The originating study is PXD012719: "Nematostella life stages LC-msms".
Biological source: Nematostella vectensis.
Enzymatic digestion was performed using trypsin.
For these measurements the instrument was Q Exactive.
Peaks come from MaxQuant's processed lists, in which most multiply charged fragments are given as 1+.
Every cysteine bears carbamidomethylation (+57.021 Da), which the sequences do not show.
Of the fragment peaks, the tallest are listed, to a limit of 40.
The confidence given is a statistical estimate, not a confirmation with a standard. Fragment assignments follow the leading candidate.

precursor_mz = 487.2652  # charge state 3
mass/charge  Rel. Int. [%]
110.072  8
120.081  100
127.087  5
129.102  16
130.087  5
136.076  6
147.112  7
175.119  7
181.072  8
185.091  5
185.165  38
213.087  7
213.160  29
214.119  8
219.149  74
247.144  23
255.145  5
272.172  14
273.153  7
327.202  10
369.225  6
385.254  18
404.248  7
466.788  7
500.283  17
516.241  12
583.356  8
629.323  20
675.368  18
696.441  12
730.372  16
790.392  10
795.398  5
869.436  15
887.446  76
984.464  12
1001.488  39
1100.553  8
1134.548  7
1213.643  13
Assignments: 120.081 = imm. F, 129.102 = y(1)-H2O, 130.087 = y(1)-NH3, 147.112 = y(1), 185.091 = int PD-CO, 185.165 = int VL-CO, 213.087 = int PD, 213.160 = int VL, 214.119 = int VN, 219.149 = a(2), 247.144 = b(2), 327.202 = int LVN, 404.248 = y(3), 675.368 = y(6), 790.392 = y(7), 869.436 = y(8)-H2O, 887.446 = y(8), 984.464 = y(9)-NH3, 1001.488 = y(9), 1100.553 = y(10), 1213.643 = y(11)
Candidates, best first:
#1 FVLVNPDGVDKEK (prob. 0.99)
Modifications: none
Elemental formula: C66H106N16O21
Monoisotopic mass: 1458.7718 Da
Precursor mass error: +1.3 ppm
Share of listed intensity explained: 73%
From protein: 26S proteasome non-ATPase regulatory subunit 6 (NEMVEDRAFT_v1g195005, A7SZN8)
Organism: Nematostella vectensis
Measured neutral mass: 1458.774 Da